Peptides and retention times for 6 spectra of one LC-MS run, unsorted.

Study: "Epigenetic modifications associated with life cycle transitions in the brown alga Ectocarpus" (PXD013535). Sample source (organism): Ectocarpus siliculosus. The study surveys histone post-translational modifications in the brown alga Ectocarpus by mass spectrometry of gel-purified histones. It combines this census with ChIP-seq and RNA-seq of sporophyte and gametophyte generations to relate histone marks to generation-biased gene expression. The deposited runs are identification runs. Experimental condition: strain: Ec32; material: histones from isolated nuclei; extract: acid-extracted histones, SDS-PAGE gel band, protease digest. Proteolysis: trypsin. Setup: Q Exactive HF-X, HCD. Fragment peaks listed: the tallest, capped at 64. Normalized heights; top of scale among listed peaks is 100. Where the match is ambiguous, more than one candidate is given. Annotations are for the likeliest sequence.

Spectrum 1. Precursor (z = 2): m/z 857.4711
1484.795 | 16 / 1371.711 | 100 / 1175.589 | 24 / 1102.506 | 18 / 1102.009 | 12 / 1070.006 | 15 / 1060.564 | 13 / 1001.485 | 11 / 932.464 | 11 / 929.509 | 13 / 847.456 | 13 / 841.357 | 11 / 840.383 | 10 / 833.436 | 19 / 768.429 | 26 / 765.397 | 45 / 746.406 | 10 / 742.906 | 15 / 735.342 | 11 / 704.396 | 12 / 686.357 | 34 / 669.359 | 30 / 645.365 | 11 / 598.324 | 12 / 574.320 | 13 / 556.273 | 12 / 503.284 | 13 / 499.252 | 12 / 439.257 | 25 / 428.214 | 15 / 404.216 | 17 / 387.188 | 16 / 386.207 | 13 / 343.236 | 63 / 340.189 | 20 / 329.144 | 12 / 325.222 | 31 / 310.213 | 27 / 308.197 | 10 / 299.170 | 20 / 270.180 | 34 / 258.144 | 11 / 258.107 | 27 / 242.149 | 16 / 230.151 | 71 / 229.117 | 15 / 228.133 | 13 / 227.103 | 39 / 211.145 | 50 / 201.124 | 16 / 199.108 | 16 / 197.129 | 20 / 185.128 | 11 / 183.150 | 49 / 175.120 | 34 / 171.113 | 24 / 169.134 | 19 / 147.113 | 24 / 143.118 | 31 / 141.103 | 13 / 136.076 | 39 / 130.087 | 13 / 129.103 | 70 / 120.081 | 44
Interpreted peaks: y1 = 175.120; y5 = 704.396; y6 = 833.436; y8 = 1060.564; y9 = 1175.589; y11 = 1371.711; y11^2 = 686.357; y12 = 1484.795; y12^2 = 742.906; b2 = 230.151; b3 = 343.236; b3-H2O = 325.222; int LPV = 310.213
Leading candidate: TKLPVDQVEWLVMR
Est. probability: 99%
Eluted at 76.6 min

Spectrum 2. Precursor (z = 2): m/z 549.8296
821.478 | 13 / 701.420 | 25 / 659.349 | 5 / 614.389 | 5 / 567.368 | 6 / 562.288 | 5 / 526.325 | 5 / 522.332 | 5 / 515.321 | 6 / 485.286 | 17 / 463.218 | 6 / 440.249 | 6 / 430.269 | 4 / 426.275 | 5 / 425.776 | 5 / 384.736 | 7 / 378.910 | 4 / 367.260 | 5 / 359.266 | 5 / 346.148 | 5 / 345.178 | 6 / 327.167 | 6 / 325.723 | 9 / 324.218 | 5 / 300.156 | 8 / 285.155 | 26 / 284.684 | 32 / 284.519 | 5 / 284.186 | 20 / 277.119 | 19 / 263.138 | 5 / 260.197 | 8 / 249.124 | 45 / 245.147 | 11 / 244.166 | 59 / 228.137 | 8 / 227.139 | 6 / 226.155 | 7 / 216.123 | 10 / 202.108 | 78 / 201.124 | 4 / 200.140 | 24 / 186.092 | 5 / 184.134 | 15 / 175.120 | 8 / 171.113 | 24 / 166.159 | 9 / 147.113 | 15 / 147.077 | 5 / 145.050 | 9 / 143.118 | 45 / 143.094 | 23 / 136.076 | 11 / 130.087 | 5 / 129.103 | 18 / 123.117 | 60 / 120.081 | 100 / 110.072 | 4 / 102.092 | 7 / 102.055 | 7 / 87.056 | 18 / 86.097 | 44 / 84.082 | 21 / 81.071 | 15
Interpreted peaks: y1 = 147.113; y2 = 244.166; y5 = 515.321; y6 = 614.389; y7 = 701.420; b2 = 171.113; b3 = 285.155; y1-H2O = 129.103; y1-NH3 = 130.087; y2-H2O = 226.155; y2-NH3 = 227.139; a2 = 143.118; int SVTG = 345.178; Imm-K-NH3 = 84.082; Imm-L/I = 86.097; Imm-N = 87.056
Leading candidate: GLNISVTGIPK
Est. probability: 99%
Eluted at 60.2 min

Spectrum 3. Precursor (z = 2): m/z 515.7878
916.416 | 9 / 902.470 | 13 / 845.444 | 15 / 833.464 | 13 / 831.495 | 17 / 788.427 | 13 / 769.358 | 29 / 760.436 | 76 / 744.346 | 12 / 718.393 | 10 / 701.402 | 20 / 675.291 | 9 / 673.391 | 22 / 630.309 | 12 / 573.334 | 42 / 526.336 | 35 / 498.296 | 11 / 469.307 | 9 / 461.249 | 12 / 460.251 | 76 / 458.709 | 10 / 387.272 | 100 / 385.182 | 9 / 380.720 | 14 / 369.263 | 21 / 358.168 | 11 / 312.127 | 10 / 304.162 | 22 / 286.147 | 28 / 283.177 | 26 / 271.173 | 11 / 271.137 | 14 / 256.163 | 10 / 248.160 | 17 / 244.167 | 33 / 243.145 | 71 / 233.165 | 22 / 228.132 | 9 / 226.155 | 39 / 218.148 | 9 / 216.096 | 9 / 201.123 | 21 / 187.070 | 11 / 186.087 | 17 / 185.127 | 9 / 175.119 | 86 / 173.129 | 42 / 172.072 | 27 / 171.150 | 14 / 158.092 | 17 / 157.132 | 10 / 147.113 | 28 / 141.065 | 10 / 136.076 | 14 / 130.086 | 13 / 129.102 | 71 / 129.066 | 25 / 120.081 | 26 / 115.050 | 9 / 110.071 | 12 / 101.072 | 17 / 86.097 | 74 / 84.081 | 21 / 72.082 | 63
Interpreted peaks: y1 = 147.113; y2 = 244.167; y4 = 469.307; y5 = 526.336; y6 = 673.391; y7 = 760.436; y7^2 = 380.720; b2 = 115.050; b3 = 172.072; b4 = 271.137; b5 = 358.168; y1-H2O = 129.102; y1-NH3 = 130.086; y2-H2O = 226.155; a4 = 243.145; int GPK = 283.177; Imm-V = 72.082; Imm-K-NH3 = 84.081; Imm-F = 120.081
Leading candidate: GGGVSFGPKPK
Est. probability: 99%
Further peaks fit a co-eluting peptide: AGGGSQLGVER (2+), giving b2 = 129.066; y1 = 175.119; b3 = 186.087; y2 = 304.162; y4 = 460.251; y5 = 573.334; y7 = 788.427; y8 = 845.444; y9 = 902.470
Eluted at 25.8 min

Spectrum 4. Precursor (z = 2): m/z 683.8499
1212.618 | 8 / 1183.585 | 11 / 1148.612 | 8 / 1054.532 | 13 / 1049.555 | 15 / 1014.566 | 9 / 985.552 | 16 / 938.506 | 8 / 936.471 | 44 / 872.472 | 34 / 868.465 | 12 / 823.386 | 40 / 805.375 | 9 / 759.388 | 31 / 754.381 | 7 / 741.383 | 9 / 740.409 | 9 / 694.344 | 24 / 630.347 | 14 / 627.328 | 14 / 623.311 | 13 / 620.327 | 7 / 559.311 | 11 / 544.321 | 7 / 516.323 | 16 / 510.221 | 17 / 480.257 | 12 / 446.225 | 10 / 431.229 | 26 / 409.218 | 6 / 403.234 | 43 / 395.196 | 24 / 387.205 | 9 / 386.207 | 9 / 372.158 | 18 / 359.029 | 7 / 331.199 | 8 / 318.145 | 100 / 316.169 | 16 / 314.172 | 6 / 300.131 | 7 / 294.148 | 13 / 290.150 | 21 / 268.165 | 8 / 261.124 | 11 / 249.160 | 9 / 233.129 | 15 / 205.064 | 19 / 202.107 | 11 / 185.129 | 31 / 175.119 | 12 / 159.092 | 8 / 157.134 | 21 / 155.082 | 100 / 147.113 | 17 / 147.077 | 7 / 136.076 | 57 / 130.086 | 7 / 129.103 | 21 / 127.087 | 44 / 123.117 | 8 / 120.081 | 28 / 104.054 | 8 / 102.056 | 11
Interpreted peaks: y1 = 147.113; y2 = 294.148; y3 = 395.196; y4 = 510.221; y5 = 623.311; y6 = 694.344; y7 = 823.386; y8 = 936.471; y9 = 1049.555; y10 = 1212.618; b2 = 155.082; b3 = 318.145; b4 = 431.229; y1-H2O = 129.103; y1-NH3 = 130.086; y3-CH4SO = 331.199; y4-CH4SO = 446.225; y5-CH4SO = 559.311; y6-CH4SO = 630.347; y7-CH4SO = 759.388; y7-H2O = 805.375; y8-CH4SO = 872.472; y9-CH4SO = 985.552; b3-H2O = 300.131; a2 = 127.087; a3 = 290.150; a4 = 403.234; int PY-CO = 233.129; int PY = 261.124; Imm-E = 102.056; Imm-M = 104.054; Imm-Y = 136.076
Leading candidate: GPYLLEALDTM(ox)K
Est. probability: 99%
Further peaks fit a co-eluting peptide: LAEGEQLFASFR (2+), giving y1 = 175.119; b2 = 185.129; b3 = 314.172; y3 = 409.218; y4 = 480.257; y5 = 627.328; y6 = 740.409; b7 = 741.383; y7 = 868.465; y9 = 1054.532
Eluted at 70.7 min

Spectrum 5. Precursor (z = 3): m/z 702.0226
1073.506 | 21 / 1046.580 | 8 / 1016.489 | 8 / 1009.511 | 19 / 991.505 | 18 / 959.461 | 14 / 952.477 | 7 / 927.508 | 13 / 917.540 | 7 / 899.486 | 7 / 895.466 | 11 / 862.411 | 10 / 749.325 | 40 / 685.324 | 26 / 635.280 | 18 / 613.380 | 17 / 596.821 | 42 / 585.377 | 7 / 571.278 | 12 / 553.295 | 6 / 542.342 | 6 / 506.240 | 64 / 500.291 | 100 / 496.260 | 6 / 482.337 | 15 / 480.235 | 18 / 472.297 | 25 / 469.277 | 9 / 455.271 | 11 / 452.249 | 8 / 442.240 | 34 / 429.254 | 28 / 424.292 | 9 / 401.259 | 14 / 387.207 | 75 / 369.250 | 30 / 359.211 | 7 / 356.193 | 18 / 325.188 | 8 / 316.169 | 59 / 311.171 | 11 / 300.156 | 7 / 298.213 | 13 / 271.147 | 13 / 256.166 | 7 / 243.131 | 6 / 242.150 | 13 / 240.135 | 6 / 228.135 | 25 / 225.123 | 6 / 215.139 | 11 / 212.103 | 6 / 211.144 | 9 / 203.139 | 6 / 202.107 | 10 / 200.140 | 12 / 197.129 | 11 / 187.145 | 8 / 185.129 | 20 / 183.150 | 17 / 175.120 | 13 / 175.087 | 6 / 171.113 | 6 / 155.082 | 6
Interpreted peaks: y1 = 175.120; y4 = 506.240; y5 = 635.280; y6 = 749.325; y7 = 862.411; y8 = 959.461; y8^2 = 480.235; y9 = 1016.489; y10 = 1073.506; b3 = 242.150; b4 = 356.193; b5 = 469.277; y4-CH4SO = 442.240; y6-CH4SO = 685.324; y8-CH4SO = 895.466; y10-CH4SO = 1009.511; b5-NH3 = 452.249; b6-NH3 = 553.295; int GGP = 212.103; int PLN = 325.188
Leading candidate: GAINITLNSFGGPLNEPSM(ox)R
Est. probability: 99%
Eluted at 77.3 min

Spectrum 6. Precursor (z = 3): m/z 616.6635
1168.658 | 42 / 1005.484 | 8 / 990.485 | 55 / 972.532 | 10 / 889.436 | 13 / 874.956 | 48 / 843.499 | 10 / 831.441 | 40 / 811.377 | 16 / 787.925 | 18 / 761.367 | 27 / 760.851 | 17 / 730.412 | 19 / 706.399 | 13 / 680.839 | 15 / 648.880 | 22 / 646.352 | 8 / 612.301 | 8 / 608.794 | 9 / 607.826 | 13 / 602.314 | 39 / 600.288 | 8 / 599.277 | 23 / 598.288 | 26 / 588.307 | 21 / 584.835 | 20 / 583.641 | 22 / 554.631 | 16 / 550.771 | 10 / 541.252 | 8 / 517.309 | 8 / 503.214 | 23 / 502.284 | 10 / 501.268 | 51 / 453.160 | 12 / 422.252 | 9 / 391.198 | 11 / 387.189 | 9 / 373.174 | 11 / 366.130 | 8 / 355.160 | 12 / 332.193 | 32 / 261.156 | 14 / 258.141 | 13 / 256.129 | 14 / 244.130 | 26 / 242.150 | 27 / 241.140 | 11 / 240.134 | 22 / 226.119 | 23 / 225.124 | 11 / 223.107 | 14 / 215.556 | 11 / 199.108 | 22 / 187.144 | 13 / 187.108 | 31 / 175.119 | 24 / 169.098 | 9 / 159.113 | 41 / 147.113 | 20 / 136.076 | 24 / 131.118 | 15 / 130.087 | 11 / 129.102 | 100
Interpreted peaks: y1 = 147.113; y4 = 501.268; y5 = 602.314; y6 = 730.412; y7 = 843.499; y7^2 = 422.252; y8 = 972.532; y10 = 1168.658; y10^2 = 584.835; y11^2 = 648.880; y12^2 = 706.399; y13^2 = 787.925; y14^2 = 831.441; y14^3 = 554.631; y15^2 = 874.956; y15^3 = 583.641; b2 = 187.108; b9 = 1005.484; y1-H2O = 129.102; y1-NH3 = 130.087; y3-NH3 = 387.189; b2-H2O = 169.098; b3-H2O = 256.129; a2 = 159.113; int TP = 199.108; int PQ = 226.119; int DK = 244.130; int PQE = 355.160; int SYD = 366.130; int SSYD = 453.160; Imm-Y = 136.076
Leading candidate: VSSYDKPVELKTPQEK
Est. probability: 99%
Further peaks fit a co-eluting peptide: LQTQDEASLAR (2+), giving y1 = 175.119; b2 = 242.150; y5 = 517.309; y6 = 646.352; y8 = 889.436; y9 = 990.485
Eluted at 33.0 min